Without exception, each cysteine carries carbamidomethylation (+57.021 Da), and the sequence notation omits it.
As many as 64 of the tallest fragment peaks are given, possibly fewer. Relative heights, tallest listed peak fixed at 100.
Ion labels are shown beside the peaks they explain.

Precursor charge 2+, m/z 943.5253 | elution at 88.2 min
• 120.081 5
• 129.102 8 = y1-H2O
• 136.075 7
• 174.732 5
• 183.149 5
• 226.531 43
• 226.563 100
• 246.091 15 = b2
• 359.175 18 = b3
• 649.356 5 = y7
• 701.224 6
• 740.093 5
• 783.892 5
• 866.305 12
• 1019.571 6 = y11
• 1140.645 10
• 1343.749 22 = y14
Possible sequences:
#1 MNILAPNLSAIVGTTTAAK - 0.90
Explained intensity: 27%
Observed mass: 1885.036 Da

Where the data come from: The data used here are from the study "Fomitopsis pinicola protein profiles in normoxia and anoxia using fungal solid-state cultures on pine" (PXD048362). Organism: Fomitopsis pinicola. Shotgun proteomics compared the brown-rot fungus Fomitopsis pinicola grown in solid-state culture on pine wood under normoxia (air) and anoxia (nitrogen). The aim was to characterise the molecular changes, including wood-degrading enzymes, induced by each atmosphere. Enzymatic digestion was performed using trypsin. Tandem mass spectra were obtained on Orbitrap Exploris 480.